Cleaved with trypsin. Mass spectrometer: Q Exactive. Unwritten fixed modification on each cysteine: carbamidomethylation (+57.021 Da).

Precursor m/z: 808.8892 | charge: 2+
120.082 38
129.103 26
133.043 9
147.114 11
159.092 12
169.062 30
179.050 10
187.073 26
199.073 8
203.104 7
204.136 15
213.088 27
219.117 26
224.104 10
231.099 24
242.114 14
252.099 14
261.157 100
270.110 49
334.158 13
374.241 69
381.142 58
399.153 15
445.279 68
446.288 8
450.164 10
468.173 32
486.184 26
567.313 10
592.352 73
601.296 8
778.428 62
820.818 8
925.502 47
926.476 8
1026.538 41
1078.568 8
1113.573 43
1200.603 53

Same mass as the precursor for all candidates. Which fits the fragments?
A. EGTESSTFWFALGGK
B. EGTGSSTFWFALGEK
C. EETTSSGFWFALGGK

Pick A, EGTESSTFWFALGGK. b and y ions that find a matching peak: 12 for A, 2 for B and 8 for C.

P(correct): 99%
Peak annotations: 120.08 imm F | 129.10 y(1)-H2O | 147.11 y(1) | 159.09 imm W | 169.06 b(2)-H2O | 187.07 b(2) | 203.10 internal TE-CO | 204.14 y(2) | 213.09 internal TE-H2O | 231.10 internal TE | 261.16 y(3) | 270.11 b(3)-H2O | 334.16 internal FW | 374.24 y(4) | 399.15 b(4)-H2O | 445.28 y(5) | 486.18 b(5)-H2O | 592.35 y(6) | 778.43 y(7) | 925.50 y(8) | 1026.54 y(9) | 1113.57 y(10) | 1200.60 y(11)